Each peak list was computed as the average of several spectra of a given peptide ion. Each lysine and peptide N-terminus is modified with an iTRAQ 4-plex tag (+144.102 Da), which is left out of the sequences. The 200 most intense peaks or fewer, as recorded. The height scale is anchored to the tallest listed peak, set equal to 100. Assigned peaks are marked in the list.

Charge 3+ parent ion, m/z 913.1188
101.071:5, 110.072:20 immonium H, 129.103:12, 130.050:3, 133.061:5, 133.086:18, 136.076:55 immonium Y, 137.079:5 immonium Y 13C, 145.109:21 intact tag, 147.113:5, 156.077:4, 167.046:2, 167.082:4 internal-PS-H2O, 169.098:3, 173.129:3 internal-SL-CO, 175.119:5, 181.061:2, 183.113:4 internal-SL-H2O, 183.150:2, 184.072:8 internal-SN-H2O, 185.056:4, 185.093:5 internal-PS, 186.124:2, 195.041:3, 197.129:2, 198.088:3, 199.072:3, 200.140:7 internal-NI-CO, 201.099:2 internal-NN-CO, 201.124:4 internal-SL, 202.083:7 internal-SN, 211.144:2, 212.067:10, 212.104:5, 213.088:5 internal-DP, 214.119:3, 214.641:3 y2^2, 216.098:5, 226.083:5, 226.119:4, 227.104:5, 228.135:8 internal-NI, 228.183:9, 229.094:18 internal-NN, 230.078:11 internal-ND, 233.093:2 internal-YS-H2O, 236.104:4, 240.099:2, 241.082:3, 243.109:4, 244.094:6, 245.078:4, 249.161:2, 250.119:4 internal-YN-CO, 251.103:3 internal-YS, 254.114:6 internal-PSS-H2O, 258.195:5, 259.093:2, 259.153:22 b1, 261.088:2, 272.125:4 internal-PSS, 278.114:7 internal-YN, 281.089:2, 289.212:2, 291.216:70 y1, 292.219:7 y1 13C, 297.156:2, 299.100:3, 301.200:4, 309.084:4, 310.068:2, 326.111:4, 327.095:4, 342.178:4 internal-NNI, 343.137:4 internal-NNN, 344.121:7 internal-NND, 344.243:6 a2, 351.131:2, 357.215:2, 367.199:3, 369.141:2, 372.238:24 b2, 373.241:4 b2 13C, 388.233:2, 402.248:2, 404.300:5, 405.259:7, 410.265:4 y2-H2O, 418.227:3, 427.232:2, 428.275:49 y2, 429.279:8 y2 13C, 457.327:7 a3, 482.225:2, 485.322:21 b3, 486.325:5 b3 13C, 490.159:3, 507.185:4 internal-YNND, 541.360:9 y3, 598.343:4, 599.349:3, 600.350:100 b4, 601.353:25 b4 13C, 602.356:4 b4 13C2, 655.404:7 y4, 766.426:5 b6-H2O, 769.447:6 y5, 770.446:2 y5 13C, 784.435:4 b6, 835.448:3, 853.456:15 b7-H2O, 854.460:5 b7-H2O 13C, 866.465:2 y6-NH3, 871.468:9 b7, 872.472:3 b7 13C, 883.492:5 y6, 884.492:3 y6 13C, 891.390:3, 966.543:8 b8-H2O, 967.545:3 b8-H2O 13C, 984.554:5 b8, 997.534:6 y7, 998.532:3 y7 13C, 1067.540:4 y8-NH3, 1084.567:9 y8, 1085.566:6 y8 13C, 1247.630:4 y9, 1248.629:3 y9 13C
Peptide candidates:
* NLLDPSSLYNNDYSNNNNIHK: very strong
Modified residues: only the fixed ones; Chemical formula: C112[13C]6H181N33[15N]2O40; Monoisotopic mass: 2736.3347 Da; Backbone bonds with an ion: 16 of 20

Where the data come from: Species: Plasmodium falciparum. Frag. method: HCD.